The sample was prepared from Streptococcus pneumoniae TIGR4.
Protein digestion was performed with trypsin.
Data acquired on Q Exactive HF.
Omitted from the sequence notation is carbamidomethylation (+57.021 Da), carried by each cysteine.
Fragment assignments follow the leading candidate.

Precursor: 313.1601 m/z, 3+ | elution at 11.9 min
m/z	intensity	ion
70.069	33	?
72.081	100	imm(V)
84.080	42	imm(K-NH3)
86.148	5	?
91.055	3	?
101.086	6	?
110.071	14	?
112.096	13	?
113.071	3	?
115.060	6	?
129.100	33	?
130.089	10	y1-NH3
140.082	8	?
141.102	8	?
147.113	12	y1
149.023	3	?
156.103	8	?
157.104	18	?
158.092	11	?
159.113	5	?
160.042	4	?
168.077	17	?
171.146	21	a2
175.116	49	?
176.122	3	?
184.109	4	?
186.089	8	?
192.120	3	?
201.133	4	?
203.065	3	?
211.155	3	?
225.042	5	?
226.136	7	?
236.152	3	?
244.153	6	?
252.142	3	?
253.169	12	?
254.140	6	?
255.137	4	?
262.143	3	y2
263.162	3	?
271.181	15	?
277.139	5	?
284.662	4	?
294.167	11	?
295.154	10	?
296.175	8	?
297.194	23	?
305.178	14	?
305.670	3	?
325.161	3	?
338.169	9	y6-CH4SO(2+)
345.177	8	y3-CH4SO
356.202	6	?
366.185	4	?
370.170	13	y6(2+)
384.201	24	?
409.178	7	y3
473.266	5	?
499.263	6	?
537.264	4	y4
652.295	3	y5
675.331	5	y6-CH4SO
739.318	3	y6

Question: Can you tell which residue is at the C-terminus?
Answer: Lysine (K)

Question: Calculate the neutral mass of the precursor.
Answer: 936.458 Da, where the mass equals 3 times (m/z − 1.00728).

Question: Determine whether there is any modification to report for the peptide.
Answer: Yes. Mods: oxidation on M6.

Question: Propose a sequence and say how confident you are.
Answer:
  VVSDKM[Oxidation]DK (confidence 99%)

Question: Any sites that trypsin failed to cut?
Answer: 1 missed, following K5.